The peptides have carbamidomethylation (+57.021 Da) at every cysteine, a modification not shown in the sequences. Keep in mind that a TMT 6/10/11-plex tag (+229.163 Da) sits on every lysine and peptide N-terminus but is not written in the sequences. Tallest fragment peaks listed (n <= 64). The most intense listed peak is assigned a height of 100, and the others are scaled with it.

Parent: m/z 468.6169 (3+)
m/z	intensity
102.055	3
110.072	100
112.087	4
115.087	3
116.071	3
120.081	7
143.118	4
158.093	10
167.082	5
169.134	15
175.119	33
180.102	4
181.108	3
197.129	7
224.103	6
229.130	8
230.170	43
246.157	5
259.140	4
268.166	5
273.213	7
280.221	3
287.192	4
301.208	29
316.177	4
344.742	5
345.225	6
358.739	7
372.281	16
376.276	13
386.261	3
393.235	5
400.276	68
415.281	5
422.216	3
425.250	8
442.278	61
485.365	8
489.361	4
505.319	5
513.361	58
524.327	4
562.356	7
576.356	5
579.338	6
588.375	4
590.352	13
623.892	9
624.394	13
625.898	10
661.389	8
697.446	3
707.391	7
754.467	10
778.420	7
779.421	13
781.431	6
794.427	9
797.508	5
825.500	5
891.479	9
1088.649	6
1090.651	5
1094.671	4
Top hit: AVIPSGAHPVAR (confidence 99%)
Modified residues: only the fixed ones
Chemical formula: C60[13C]4H107N18[15N]O16
Calculated monoisotopic mass: 1402.8248 Da
Protein match: EKC/KEOPS complex subunit Lage3 (Lage3, Q9CR70)
Residues the ladder does not order: none
Fragment ions: 110.072 is Imm-H | 112.087 is Imm-R-NH3 | 158.093 is y1-NH3+ | 169.134 is int. PV-CO | 175.119 is y1+ | 197.129 is int. PV | 229.130 is y2-NH3+ | 230.170 is intact tag | 246.157 is y2+ | 268.166 is int. PVA | 273.213 is a1+ | 301.208 is b1+ | 345.225 is y3+ | 372.281 is a2+ | 400.276 is b2+ | 425.250 is y4-NH3+ | 442.278 is y4+ | 485.365 is a3+ | 513.361 is b3+ | 579.338 is y5+ | 697.446 is b5+ | 707.391 is y7+ | 754.467 is b6+ | 794.427 is y8+ | 797.508 is a7+ | 825.500 is b7+ | 891.479 is y9+

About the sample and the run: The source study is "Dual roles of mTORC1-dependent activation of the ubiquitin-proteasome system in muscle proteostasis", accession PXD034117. Biological source: Mus musculus. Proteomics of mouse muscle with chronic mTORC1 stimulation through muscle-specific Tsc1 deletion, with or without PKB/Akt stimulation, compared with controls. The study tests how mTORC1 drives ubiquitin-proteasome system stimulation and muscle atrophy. Sample details: material: skeletal muscle. Digestion protease: trypsin. Measured on Q Exactive HF.